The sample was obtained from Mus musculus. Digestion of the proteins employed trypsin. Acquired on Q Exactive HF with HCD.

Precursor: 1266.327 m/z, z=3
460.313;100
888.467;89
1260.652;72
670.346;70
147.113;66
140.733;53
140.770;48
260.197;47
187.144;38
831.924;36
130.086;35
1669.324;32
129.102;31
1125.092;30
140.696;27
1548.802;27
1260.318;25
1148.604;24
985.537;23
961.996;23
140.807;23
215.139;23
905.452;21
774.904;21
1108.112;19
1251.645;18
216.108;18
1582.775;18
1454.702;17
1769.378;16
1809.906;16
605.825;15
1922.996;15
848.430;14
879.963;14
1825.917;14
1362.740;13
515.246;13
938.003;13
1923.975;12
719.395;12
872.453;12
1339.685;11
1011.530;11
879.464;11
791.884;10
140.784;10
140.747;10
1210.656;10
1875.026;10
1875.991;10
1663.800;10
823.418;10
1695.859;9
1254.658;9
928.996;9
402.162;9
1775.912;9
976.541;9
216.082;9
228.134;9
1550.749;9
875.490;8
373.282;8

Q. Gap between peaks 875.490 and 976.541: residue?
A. A residue mass of 101.048, that of threonine (T), matches the observed gap of 101.051.

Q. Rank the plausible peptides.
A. TIATSQNRIYLTADNLVLNLQDESFTRGSDSLIK
ID confidence: almost certain
Other candidates: none

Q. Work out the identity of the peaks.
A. y1-H2O (129.102), y1-NH3 (130.086), y1 (147.113), y3²⁺ (187.144), b2 (215.139), internal NL (228.134), y2 (260.197), y3 (373.282), internal TADN (402.162), y4 (460.313), y11²⁺ (605.825), y12²⁺ (670.346), y7 (719.395), b14²⁺ (774.904), y14²⁺ (791.884), b15-NH3²⁺ (823.418), b15²⁺ (831.924), y15²⁺ (848.430), b8 (872.453), y8 (875.490), b16-H2O²⁺ (879.464), b16-NH3²⁺ (879.963), b16²⁺ (888.467), y16²⁺ (905.452), b17-H2O²⁺ (928.996), b17²⁺ (938.003), y17²⁺ (961.996), y9 (976.541), b9 (985.537), y18²⁺ (1011.530), b20²⁺ (1108.112), y20²⁺ (1125.092), b10 (1148.604), y11 (1210.656), precursor-H2O³⁺ (1260.318), precursor-NH3³⁺ (1260.652), y12 (1339.685), b12 (1362.740), y13 (1454.702), b14 (1548.802), y14 (1582.775), b30²⁺ (1669.324), y15 (1695.859), b32²⁺ (1769.378), b16 (1775.912), y16 (1809.906), b33²⁺ (1825.917), y17 (1922.996)

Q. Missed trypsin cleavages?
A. 2, namely after R8 and R27.

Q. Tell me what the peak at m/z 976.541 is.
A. The annotation at m/z 976.541 is y9, which stands for the last 9 residues (TRGSDSLIK), charge 1+.

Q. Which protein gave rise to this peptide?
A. Prohibitin-2 (Phb2, O35129), residues 263 to 296.

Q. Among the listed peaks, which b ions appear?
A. b2, b8, b9, b10, b12, b14, b15, b16, b17, b20, b30, b32 and b33.